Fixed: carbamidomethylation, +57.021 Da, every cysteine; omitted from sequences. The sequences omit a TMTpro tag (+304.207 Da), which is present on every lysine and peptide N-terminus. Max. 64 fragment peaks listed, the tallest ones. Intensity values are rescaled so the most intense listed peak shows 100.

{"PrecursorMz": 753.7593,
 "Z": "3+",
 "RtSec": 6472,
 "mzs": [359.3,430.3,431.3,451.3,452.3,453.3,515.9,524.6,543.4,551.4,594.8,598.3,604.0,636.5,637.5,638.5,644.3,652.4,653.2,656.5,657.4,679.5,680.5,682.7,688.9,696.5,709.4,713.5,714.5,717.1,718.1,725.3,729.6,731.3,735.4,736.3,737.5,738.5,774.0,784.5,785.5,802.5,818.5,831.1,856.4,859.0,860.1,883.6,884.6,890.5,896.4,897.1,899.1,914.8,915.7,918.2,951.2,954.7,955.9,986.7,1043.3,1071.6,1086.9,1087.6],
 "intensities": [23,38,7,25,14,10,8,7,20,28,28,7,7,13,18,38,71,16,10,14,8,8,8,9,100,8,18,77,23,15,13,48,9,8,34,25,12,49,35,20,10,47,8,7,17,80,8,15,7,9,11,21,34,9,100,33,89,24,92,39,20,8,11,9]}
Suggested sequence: NDDIQGTASVAVAGLLAALR
Confidence: leaning
Close rivals: NDDIQGTASVAVAGILAALR - doubtful
The sequence fits with Ile and with Leu.
Assigned peaks for the first candidate: 359.3 = y3, 430.3 = y4, 543.4 = y5, 656.5 = y6, 713.5 = y7, 784.5 = y8, 883.6 = y9, 954.7 = y10, 890.5 = b5, 604.0 = b9²⁺, 688.9 = b11²⁺, 738.5 = b12²⁺, 774.0 = b13²⁺, 802.5 = b14²⁺, 859.0 = b15²⁺, 915.7 = b16²⁺, 951.2 = b17²⁺, 986.7 = b18²⁺, 1043.3 = b19²⁺, 638.5 = y6-H2O, 696.5 = y7-NH3, 644.3 = b10-H2O²⁺, 729.6 = b12-H2O²⁺, 431.3 = y4 iso1, 657.4 = y6 iso1, 714.5 = y7 iso1, 785.5 = y8 iso1, 884.6 = y9 iso1

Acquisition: Organism(s): Homo sapiens. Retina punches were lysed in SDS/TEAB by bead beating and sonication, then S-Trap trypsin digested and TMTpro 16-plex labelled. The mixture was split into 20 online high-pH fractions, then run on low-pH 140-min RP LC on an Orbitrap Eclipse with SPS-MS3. Recorded for this sample: material: retina (macular punch inferior to fovea); mixed in multiplex: post-mortem interval 12 h and 18 h, 7 donors; fraction: high pH fraction 33% acetonitrile. Proteins were proteolysed with trypsin. Precursors were fragmented using CID; instrument: Orbitrap Eclipse. Fragments were measured at unit resolution, so match them within 0.5 m/z.